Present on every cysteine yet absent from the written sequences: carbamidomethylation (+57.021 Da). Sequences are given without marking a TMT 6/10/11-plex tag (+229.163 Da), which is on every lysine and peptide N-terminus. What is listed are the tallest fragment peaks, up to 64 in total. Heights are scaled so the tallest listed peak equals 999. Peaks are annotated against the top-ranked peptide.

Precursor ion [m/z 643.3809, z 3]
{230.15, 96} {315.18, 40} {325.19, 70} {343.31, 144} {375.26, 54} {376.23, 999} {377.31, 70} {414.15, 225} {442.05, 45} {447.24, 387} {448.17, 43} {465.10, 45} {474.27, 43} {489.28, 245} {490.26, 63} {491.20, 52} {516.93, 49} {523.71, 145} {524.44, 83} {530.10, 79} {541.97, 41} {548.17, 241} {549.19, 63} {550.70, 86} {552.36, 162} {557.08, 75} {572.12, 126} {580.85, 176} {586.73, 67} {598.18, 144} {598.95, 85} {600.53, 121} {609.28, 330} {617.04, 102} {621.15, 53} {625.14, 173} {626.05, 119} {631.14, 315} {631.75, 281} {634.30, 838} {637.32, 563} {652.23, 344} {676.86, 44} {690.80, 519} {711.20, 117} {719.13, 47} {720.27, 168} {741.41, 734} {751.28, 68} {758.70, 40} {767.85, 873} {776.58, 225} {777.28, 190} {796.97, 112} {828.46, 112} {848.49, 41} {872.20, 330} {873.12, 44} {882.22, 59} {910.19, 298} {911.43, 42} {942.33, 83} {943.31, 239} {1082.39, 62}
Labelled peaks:
376.23 y1 +K
447.24 y2 +A
548.17 y3 +T
711.20 y4 +Y
474.27 b7^2
523.71 b8^2 +V
552.36 b9^2 +G
580.85 b10^2 +G
609.28 b11^2 +G
690.80 b12^2 +Y
741.41 b13^2 +T
777.28 b14^2 +A
751.28 y5-NH3
600.53 b11-H2O^2
848.49 a6
637.32 parent-H2O^3
377.31 y1 13C
448.17 y2 13C
549.19 y3 13C
Rank 1: YIILGSAVGGGYTAK (99%)
Monoisotopic mass: 1927.1184 Da; Measured neutral mass: 1927.121 Da; Residues whose order the peaks leave open: Y1-A7

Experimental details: Sampled organism(s): Mus musculus. Proteolysis: trypsin. How were the ions fragmented? By CID. Fragment tolerance: 0.5 m/z.